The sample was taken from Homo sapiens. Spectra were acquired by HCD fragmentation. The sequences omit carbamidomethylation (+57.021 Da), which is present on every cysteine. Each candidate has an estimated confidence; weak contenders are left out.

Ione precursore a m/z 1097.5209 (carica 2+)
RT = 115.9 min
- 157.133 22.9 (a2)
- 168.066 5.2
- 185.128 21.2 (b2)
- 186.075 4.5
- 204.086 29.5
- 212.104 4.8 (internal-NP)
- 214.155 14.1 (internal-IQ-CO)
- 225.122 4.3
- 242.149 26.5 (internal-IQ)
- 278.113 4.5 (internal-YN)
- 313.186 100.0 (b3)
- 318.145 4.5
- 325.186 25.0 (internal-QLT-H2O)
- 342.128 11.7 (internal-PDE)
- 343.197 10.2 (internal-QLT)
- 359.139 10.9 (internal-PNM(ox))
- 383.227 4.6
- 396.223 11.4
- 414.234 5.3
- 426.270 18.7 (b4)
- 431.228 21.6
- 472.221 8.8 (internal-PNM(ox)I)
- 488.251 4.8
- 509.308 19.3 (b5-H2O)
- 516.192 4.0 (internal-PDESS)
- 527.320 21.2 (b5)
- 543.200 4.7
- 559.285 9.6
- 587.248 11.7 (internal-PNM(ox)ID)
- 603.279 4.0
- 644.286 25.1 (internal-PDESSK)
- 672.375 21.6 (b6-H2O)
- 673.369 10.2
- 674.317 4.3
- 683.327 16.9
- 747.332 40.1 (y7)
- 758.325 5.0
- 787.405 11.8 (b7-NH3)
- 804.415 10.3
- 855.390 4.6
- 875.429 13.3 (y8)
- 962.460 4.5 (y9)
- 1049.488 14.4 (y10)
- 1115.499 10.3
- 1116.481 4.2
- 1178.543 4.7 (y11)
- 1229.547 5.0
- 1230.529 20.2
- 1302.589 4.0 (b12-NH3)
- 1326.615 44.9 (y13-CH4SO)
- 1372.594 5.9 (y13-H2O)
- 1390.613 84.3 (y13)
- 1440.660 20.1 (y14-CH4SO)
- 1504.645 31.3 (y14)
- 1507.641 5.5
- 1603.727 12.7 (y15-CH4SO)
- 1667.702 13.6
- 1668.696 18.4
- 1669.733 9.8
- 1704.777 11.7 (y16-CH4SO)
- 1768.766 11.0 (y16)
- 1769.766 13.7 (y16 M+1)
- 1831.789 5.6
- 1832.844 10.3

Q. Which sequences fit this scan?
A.
  AIQLTYNPDESSKPNM(ox)IDAA, firm

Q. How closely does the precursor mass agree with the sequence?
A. Referenced to the computed m/z of 1097.5203, the error is +0.6 ppm.